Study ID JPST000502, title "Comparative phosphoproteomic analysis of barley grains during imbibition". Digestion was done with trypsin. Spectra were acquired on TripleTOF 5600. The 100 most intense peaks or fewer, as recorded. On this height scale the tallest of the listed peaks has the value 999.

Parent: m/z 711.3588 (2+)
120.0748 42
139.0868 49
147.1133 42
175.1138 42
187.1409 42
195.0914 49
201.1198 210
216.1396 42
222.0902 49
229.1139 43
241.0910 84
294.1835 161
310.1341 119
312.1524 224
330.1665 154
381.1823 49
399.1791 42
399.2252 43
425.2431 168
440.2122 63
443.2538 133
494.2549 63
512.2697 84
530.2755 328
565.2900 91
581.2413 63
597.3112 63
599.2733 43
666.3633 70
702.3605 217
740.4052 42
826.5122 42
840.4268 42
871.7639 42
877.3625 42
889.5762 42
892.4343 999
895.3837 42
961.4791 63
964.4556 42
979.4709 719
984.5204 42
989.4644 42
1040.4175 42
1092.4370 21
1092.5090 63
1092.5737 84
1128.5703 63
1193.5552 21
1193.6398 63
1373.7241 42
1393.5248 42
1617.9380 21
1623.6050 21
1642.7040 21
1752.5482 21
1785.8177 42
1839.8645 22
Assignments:
m/z 147.1133: y1
m/z 294.1835: y2
m/z 494.2549: y4
m/z 565.2900: y5
m/z 892.4343: y8
m/z 979.4709: y9
m/z 1092.5737: y10
m/z 597.3112: y11^2
m/z 229.1139: b2
m/z 330.1665: b3
m/z 443.2538: b4
m/z 530.2755: b5
m/z 961.4791: y9-H2O
m/z 312.1524: b3-H2O
m/z 425.2431: b4-H2O
m/z 512.2697: b5-H2O
m/z 201.1198: a2
m/z 702.3605: parent-H2O^2
m/z 399.2252: int TLSP
Candidate sequences: {"DLTLSPETAAEFK": "confident, 99%"}
Modified residues: none | Calculated mass: 1420.7086 Da | Precursor mass error: -3.9 ppm | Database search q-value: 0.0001